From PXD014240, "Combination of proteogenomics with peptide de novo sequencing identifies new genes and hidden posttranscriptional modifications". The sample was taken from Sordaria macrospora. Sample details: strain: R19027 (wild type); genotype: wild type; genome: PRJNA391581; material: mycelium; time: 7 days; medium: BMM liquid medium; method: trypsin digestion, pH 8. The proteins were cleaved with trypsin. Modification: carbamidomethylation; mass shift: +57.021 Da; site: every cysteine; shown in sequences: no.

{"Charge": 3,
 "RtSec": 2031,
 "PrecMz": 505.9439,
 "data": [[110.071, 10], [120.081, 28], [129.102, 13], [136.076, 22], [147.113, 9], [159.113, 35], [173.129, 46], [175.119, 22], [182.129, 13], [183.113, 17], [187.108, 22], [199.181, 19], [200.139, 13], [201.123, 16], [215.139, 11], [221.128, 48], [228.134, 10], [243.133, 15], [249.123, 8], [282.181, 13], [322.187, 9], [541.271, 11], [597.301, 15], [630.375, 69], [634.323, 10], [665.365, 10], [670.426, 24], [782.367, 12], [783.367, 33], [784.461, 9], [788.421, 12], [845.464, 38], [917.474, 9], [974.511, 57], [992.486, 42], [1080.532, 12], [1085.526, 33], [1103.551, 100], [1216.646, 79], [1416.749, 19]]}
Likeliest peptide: VSIIEESQPKMVR
Est. probability: 99%
Mods: none; Calculated monoisotopic mass: 1514.8127 Da; Error: -1.8 ppm; Intensity explained: 57%; Cleavages seen: 8 of 12; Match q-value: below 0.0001; From protein: Alpha-1,4 glucan phosphorylase (SMACR_09126, A0A8S8ZGG3); Residues: 478-490; Species: Sordaria macrospora; Observed mass: 1514.810 Da
Assignments:
  1103.551 y9+
  1216.646 y10+
  630.375 y5+
  974.511 y8+
  173.129 internal SI-CO
  845.464 y7+
  159.113 a2+
  187.108 b2+
  175.119 y1+
  1416.749 y12+
  183.113 internal SI-H2O
  201.123 internal SI
  243.133 internal IE
  282.181 b3-H2O+
  215.139 internal IE-CO
  665.365 y11++